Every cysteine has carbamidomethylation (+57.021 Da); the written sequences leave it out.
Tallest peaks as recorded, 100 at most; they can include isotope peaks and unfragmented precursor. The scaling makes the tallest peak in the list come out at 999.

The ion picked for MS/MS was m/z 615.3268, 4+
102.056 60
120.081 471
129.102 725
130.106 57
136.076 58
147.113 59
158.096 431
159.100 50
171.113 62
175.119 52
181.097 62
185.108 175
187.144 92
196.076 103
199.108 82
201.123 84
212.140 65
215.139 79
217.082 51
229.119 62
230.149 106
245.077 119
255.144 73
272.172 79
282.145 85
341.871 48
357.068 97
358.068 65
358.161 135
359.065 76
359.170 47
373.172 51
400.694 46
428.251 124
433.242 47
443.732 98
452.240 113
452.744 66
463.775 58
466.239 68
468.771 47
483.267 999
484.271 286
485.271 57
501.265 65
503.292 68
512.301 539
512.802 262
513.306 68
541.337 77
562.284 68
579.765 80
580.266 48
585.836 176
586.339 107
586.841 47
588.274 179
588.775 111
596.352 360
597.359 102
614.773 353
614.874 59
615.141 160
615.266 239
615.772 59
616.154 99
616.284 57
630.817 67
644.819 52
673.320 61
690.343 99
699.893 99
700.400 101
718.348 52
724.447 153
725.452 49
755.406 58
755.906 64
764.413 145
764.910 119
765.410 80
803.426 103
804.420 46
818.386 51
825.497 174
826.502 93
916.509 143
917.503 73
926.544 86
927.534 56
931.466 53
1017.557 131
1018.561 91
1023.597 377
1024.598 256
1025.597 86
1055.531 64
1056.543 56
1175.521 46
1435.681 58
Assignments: {"102.056": "Imm-E", "120.081": "Imm-F", "171.113": "int. PT-CO", "175.119": "y1+", "181.097": "int. PT-H2O", "187.144": "int. TL-CO", "199.108": "int. PT", "201.123": "int. DL-CO", "212.140": "int. KT-H2O", "215.139": "int. TL", "217.082": "int. TD", "229.119": "int. DL", "230.149": "int. KT", "245.077": "int. DE", "255.144": "y2-NH3+", "272.172": "y2+", "341.871": "y9+++", "358.161": "int. LED", "359.170": "b6++", "373.172": "b3+", "400.694": "b7-H2O++", "428.251": "int. PTTK", "463.775": "y8++", "466.239": "b8++", "483.267": "y4+", "484.271": "y4+ isotope", "485.271": "y4+ 2nd isotope", "501.265": "b4+", "503.292": "y9-H2O++", "512.301": "y9++", "512.802": "y9++ isotope", "513.306": "y9++ 2nd isotope", "541.337": "int. PTTKI", "579.765": "b10-NH3++", "580.266": "b10-NH3++ isotope", "585.836": "y10++", "586.339": "y10++ isotope", "586.841": "y10++ 2nd isotope", "588.274": "b10++", "588.775": "b10++ isotope", "596.352": "y5+", "597.359": "y5+ isotope", "644.819": "b11++", "699.893": "y12++", "700.400": "y12++ isotope", "718.348": "b12++", "724.447": "y6+", "725.452": "y6+ isotope", "755.406": "y13-H2O++", "755.906": "y13-NH3++", "764.413": "y13++", "764.910": "y13++ isotope", "765.410": "y13++ 2nd isotope", "818.386": "b7+", "825.497": "y7+", "826.502": "y7+ isotope", "926.544": "y8+", "931.466": "b8+", "1023.597": "y9+", "1024.598": "y9+ isotope", "1025.597": "y9+ 2nd isotope", "1175.521": "b10+", "1435.681": "b12+"}
Match: KDEKTDTLEDLFPTTKIPNPR - confident, 99%
Modifications: none | Formula: C108H176N28O37 | Theoretical neutral mass: 2457.2751 Da | Intensity explained: 64% | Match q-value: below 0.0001 | Protein: X-ray repair cross-complementing protein 5 (XRCC5, P13010) | Residues: 466-486 | Order not shown by the fragments: K1-E3, T5-D6, P18-N19

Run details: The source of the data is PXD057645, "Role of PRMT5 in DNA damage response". This one is from Homo sapiens. Digestion was done with trypsin. Instrument: Orbitrap Exploris 240; fragmentation: HCD.